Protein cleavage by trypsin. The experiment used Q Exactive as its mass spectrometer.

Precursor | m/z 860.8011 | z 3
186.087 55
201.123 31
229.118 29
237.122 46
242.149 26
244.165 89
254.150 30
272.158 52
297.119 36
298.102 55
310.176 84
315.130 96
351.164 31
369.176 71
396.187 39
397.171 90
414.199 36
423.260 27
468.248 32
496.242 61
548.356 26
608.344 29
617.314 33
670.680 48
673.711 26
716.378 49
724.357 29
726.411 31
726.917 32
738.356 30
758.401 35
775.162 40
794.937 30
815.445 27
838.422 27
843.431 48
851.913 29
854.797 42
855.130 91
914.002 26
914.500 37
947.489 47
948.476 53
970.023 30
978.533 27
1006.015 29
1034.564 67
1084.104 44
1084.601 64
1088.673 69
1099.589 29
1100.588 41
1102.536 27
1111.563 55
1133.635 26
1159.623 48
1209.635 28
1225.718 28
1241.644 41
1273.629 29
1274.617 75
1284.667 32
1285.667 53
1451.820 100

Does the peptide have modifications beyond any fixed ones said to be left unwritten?
No, none to report.

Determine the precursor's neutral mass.
Mass (neutral) 2579.381 Da, computed as (m/z − 1.00728) × 3.

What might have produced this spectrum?
QGEVVLQTHHPEHPLLQTLLYK (prob. 99%)

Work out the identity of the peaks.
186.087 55 b2
201.123 31 int EV-CO
229.118 29 int EV
237.122 46 ?
242.149 26 int LQ
244.165 89 ?
254.150 30 ?
272.158 52 ?
297.119 36 b3-H2O
298.102 55 b3-NH3
310.176 84 y2
315.130 96 b3
351.164 31 ?
369.176 71 ?
396.187 39 b4-H2O
397.171 90 b4-NH3
414.199 36 b4
423.260 27 y3
468.248 32 ?
496.242 61 b5-NH3
548.356 26 ?
608.344 29 b6-H2O
617.314 33 ?
670.680 48 ?
673.711 26 ?
716.378 49 ?
724.357 29 ?
726.411 31 y12++
726.917 32 y12++ 13C
738.356 30 b13-NH3++
758.401 35 ?
775.162 40 ?
794.937 30 y13++
815.445 27 ?
838.422 27 b8-NH3
843.431 48 b15-NH3++
851.913 29 ?
854.797 42 precursor-H2O+++
855.130 91 precursor-NH3+++
914.002 26 y15++
914.500 37 y15++ 13C
947.489 47 ?
948.476 53 ?
970.023 30 ?
978.533 27 ?
1006.015 29 ?
1034.564 67 y17++
1084.104 44 y18++
1084.601 64 y18++ 13C
1088.673 69 y9
1099.589 29 ?
1100.588 41 ?
1102.536 27 ?
1111.563 55 b10-H2O
1133.635 26 y19++
1159.623 48 ?
1209.635 28 ?
1225.718 28 y10
1241.644 41 ?
1273.629 29 ?
1274.617 75 ?
1284.667 32 ?
1285.667 53 ?
1451.820 100 y12